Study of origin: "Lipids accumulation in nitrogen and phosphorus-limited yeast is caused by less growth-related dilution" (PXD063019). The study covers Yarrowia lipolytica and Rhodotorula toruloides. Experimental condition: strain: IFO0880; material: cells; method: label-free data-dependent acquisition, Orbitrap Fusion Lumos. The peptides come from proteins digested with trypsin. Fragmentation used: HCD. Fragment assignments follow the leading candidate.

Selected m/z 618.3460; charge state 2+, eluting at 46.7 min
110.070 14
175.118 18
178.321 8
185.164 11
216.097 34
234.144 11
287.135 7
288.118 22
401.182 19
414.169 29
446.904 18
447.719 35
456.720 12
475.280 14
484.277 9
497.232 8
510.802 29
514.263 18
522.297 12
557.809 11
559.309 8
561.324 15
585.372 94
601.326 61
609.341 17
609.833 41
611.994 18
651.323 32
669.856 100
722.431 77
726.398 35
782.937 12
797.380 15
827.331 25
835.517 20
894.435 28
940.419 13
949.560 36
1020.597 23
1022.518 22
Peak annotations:
mz,ion
175.118,y1
585.372,y5
722.431,y6
835.517,y7
949.560,y8
475.280,y8²⁺
1020.597,y9
510.802,y9²⁺
561.324,y10²⁺
216.097,b2
287.135,b3
401.182,b4
514.263,b5
651.323,b6
497.232,b5-NH3
609.341,prec-H2O²⁺
609.833,prec-NH3²⁺
110.070,immonium H
Top hit: NTANIHPSILR
Match probability: 0.99
Mods: none | Calculated monoisotopic mass: 1234.6782 Da | Mass error: -0.6 ppm | Share of listed intensity explained: 50% | Neutral mass: 1234.677 Da